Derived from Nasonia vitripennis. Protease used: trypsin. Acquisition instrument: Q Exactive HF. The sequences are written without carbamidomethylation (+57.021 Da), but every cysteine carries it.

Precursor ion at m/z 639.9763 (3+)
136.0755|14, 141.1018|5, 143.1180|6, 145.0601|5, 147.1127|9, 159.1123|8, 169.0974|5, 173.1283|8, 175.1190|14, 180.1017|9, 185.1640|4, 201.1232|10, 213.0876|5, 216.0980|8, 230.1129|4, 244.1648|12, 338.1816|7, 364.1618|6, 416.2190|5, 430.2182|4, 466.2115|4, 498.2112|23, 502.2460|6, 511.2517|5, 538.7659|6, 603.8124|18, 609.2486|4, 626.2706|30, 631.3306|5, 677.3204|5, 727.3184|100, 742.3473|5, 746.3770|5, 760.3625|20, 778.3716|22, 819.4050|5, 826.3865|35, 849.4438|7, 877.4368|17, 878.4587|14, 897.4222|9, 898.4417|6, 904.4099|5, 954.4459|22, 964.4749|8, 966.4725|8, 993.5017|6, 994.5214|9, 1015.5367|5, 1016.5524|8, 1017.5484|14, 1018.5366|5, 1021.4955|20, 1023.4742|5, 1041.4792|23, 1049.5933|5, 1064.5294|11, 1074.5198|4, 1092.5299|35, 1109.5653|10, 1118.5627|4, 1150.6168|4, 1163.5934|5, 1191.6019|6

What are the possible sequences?
EYRDLTVSGAVTQCYR
Confidence: 0.99

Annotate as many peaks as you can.
175.1190  y1 +R
338.1816  y2 +Y
498.2112  y3 +C
626.2706  y4 +Q
727.3184  y5 +T
364.1618  y5^2
826.3865  y6 +V
897.4222  y7 +A
954.4459  y8 +G
1041.4792  y9 +S
677.3204  b5
778.3716  b6 +T
877.4368  b7 +V
964.4749  b8 +S
1021.4955  b9 +G
511.2517  b9^2
1092.5299  b10 +A
1191.6019  b11 +V
609.2486  y4-NH3
1023.4742  y9-H2O
760.3625  b6-H2O
430.2182  b7-H2O^2
502.2460  b9-H2O^2
1074.5198  b10-H2O
849.4438  a7
993.5017  a9
1064.5294  a10
145.0601  int(SG)
173.1283  int(TV-CO)
201.1232  int(TV)
216.0980  int(SGA)
230.1129  int(TQ)
136.0755  Y immonium

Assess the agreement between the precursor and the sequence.
Calc. m/z 639.9756, error +1.0 ppm.

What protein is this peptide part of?
60S ribosomal protein L18a (100122657, A0A7M7LJW8), residues 96 to 111.

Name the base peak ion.
m/z 727.3184 is identified as y5, representing the last 5 residues (TQCYR), charge 1+.